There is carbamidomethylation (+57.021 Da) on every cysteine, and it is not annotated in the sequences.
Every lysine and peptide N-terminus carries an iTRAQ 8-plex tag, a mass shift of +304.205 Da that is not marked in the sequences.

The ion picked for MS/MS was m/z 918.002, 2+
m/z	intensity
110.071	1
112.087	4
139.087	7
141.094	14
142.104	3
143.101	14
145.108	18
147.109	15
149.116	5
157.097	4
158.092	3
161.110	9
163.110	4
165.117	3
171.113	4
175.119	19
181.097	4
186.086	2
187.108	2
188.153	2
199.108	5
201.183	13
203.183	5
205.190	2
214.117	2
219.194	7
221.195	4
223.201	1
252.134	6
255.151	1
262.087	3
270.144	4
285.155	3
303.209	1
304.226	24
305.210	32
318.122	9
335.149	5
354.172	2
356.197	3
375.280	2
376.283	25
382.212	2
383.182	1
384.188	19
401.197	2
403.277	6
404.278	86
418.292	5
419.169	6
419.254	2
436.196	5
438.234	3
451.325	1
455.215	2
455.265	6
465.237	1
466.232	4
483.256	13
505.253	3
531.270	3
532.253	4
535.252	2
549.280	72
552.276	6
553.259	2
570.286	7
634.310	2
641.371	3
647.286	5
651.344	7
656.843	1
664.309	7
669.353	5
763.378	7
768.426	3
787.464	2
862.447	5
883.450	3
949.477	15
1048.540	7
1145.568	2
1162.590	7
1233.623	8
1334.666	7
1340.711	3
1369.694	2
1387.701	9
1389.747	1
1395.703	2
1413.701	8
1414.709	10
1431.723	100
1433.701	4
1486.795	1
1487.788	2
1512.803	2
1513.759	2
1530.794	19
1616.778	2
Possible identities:
1. VPTANVSVVDLTCR | 99%
Molecular formula: C71[13C]7H135N22[15N]O25S | Explained intensity: 66% | Cleavages seen: 13 of 13 | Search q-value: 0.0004 | Protein: Glyceraldehyde-3-phosphate dehydrogenase (GapC4, Q2TSX2) | Protein's organism: Phaeodactylum tricornutum | Measured neutral mass: 1833.989 Da | Order not fixed by the main ion series: none
Ions assigned: 1431.723 y13+ | 404.278 b1+ | 549.280 y4+ | 305.210 cleaved tag | 376.283 a1+ | 384.188 internal PTAN | 175.119 y1+ | 949.477 y8+ | 483.256 internal PTANV | 1414.709 y13-NH3+ | 318.122 y2-NH3+ | 1413.701 y13-H2O+ | 1233.623 y11+ | 1162.590 y10+ | 1334.666 y12+ | 1048.540 y9+ | 570.286 internal PTANVS | 664.309 y5+ | 763.378 y6+ | 419.169 y3-NH3+ | 252.134 internal PTA-H2O | 335.149 y2+ | 199.108 internal PT | 862.447 y7+ | 436.196 y3+ | 647.286 y5-NH3+ | 532.253 y4-NH3+ | 112.087 R-NH3 immonium | 466.232 y8-H2O++ | 181.097 internal PT-H2O | 270.144 internal PTA | 171.113 internal PT-CO | 262.087 internal TC | 158.092 y1-NH3+ | 531.270 y4-H2O+ | 285.155 internal ANV | 187.108 internal VS | 186.086 internal AN | 1145.568 y10-NH3+ | 787.464 b5+ | 214.117 internal NV

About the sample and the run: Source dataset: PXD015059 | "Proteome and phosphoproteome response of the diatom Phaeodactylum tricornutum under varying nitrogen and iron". The sample was obtained from Phaeodactylum tricornutum. Digest: trypsin. Acquired on LTQ Orbitrap Velos.